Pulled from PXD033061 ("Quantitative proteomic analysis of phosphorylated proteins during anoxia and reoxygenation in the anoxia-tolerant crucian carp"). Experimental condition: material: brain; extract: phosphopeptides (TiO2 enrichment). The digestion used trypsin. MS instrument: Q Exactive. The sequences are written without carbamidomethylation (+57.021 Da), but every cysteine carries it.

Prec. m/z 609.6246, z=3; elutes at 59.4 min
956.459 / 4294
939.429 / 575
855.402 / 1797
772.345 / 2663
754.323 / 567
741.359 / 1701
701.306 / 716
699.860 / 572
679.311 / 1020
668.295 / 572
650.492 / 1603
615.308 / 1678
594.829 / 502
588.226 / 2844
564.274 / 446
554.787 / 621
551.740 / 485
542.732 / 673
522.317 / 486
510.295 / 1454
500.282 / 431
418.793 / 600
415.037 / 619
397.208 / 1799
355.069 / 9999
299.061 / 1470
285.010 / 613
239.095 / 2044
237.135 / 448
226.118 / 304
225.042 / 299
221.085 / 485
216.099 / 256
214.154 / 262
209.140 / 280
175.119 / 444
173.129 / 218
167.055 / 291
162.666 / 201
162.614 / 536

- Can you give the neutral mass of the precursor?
  Evaluating 3 × (m/z − 1.00728) gives 1825.852 Da.

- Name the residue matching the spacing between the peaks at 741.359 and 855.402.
  The residue mass of asparagine (N) is 114.043, which matches the gap of 114.043.

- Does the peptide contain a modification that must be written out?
  No reportable modification.

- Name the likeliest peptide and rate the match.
  DKDNDIAVTNCALSYK
Reliability: almost certain, 99%

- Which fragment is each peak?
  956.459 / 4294 y8
939.429 / 575 y8-17
855.402 / 1797 y7
772.345 / 2663 b7
754.323 / 567 n/a
741.359 / 1701 y6
701.306 / 716 b6
699.860 / 572 n/a
679.311 / 1020 n/a
668.295 / 572 n/a
650.492 / 1603 n/a
615.308 / 1678 n/a
594.829 / 502 n/a
588.226 / 2844 b5
564.274 / 446 n/a
554.787 / 621 n/a
551.740 / 485 n/a
542.732 / 673 n/a
522.317 / 486 n/a
510.295 / 1454 y4
500.282 / 431 n/a
418.793 / 600 n/a
415.037 / 619 n/a
397.208 / 1799 y3
355.069 / 9999 n/a
299.061 / 1470 n/a
285.010 / 613 n/a
239.095 / 2044 n/a
237.135 / 448 n/a
226.118 / 304 b2-18
225.042 / 299 n/a
221.085 / 485 n/a
216.099 / 256 int TN
214.154 / 262 n/a
209.140 / 280 n/a
175.119 / 444 n/a
173.129 / 218 n/a
167.055 / 291 n/a
162.666 / 201 n/a
162.614 / 536 n/a

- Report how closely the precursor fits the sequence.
  Compared with the calculated m/z (609.6245), the error amounts to +0.2 ppm.

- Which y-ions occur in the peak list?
  y3, y4, y6, y7 and y8.

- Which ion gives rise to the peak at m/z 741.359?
  What appears at m/z 741.359 is y6, namely the last 6 residues (CALSYK), charge 1+.